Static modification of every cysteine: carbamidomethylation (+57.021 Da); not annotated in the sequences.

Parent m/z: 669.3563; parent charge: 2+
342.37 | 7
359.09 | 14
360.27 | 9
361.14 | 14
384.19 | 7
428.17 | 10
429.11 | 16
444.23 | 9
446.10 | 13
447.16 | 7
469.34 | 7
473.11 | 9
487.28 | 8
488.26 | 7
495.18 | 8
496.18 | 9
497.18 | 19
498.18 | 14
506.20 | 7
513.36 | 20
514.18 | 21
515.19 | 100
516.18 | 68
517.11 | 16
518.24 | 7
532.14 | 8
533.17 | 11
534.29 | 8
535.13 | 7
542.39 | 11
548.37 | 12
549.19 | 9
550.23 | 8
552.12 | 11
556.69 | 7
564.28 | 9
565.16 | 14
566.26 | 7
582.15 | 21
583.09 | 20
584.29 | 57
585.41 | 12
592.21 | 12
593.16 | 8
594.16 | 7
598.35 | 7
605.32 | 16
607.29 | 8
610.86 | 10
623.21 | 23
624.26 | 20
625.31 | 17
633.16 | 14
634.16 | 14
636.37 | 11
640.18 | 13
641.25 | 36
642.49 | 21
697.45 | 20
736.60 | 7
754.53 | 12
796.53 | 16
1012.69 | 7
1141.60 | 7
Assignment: PVESEVLPQPSR (99%)
Calculated mass: 1336.6987 Da
Precursor mass error: -0.5 ppm
Share of listed intensity explained: 26%
Cleavages seen: 7 of 11
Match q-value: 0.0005
Neutral mass: 1336.698 Da
Residues the ladder does not order: P1-V2, S4-E5, P10-R12
Ion assignments: y3 (359.09), y4-H2O (469.34), y4 (487.28), a5 (514.18), b5 (542.39), y5 (584.29), y5 iso1 (585.41), b6-H2O (623.21), b6 (641.25), y6 (697.45), b7 (754.53), y7 (796.53), y9 (1012.69), y10 (1141.60)

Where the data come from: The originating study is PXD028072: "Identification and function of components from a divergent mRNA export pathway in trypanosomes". Organism(s): Trypanosoma cruzi Dm28c. Affinity-purified proteins were run into 4–12% NuPAGE gel, silver-stained, excised and digested in-gel with trypsin; peptides were analysed by nano LC-MS/MS on C18 with an Orbitrap (data-dependent CID). Sample conditions: strain: Dm28c; treatment: pull-down bait TceIF4AIII. The protease here was trypsin. Instrument of acquisition: LTQ Orbitrap XL ETD. Fragment tolerance: 0.5 m/z.